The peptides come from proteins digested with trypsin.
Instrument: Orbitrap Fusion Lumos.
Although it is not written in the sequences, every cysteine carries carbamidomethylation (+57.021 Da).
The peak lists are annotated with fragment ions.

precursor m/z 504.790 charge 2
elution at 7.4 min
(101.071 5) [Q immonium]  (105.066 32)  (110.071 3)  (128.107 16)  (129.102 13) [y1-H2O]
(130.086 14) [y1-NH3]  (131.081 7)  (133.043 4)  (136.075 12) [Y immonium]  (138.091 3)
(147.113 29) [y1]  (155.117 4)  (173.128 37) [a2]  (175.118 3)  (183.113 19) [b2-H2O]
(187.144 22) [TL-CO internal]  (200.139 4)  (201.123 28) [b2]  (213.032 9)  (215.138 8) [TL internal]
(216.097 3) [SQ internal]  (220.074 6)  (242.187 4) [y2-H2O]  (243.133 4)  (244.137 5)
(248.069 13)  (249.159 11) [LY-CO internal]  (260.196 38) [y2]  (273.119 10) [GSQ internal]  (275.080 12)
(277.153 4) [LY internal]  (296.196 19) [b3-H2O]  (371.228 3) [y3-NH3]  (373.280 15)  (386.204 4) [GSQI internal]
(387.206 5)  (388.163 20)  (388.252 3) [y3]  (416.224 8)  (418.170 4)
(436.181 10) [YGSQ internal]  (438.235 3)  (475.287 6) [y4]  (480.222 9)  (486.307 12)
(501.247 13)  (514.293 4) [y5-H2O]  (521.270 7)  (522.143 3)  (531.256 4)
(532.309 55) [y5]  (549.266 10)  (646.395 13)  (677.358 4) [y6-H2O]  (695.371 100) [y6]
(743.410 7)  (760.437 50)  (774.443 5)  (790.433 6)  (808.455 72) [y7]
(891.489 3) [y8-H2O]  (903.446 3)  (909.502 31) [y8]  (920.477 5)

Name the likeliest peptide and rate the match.
VTLYGSQIK (confidence 0.99)

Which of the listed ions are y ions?
y1, y2, y3, y4, y5, y6, y7 and y8.

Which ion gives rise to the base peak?
Peak m/z 695.371 -> y6: the last 6 residues (YGSQIK), charge 1+.

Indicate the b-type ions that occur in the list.
b2.

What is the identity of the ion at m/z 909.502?
m/z 909.502 is due to y8, that is, the last 8 residues (TLYGSQIK), charge 1+.